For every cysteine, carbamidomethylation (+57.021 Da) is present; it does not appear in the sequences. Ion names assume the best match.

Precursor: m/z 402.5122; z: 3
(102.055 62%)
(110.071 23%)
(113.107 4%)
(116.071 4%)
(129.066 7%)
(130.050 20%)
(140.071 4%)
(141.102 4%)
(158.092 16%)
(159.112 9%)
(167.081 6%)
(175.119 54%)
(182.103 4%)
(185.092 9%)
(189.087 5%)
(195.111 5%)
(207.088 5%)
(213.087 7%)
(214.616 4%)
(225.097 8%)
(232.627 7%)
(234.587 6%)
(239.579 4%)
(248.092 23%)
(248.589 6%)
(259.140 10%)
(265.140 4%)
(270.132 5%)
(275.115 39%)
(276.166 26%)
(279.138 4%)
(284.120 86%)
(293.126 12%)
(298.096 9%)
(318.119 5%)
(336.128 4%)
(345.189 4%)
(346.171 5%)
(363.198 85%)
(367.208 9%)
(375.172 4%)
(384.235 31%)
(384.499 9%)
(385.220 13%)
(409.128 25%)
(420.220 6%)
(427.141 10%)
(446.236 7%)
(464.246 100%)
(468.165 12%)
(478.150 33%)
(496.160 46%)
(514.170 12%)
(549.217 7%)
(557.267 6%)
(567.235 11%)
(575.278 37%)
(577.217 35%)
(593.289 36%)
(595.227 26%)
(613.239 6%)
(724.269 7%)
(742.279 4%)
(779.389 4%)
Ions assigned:
mz,ion
464.246,y4+
363.198,y3+
102.055,a1+
175.119,y1+
496.160,b4-H2O+
575.278,y5-H2O+
593.289,y5+
276.166,y2+
595.227,b5-H2O+
409.128,b3-H2O+
110.071,immonium H
158.092,y1-NH3+
514.170,b4+
259.140,y2-NH3+
427.141,b3+
298.096,CH internal
225.097,HS internal
446.236,y4-H2O+
724.269,b6-H2O+
232.627,y4++
613.239,b5+
346.171,y3-NH3+
189.087,TS internal
207.088,HS-H2O internal
345.189,y3-H2O+
742.279,b6+
182.103,y3++
779.389,y7+
Best match: ECHSVETSTR (prob. 99%)
PTMs: only the fixed ones; Formula: C46H76N16O20S; Monoisotopic mass: 1204.5143 Da; Share of listed intensity explained: 58%; Cleavages seen: 7 of 9; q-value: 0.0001; Measured neutral mass: 1204.515 Da; Stretches of unproven order: E1-H3

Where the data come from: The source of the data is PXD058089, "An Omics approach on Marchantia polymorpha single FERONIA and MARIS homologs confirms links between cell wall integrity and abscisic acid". The sample was obtained from Marchantia polymorpha. Sample conditions: run type: fraction series; material: thallus with rhizoids; pooled conditions: Tak-1, Tak-2, Mpfer-1, Mpmri-1; extract: strong cation exchange fractionation; fraction: SCX fraction 7. The sample was digested using trypsin. Recorded with HCD fragmentation (instrument: Q Exactive Plus).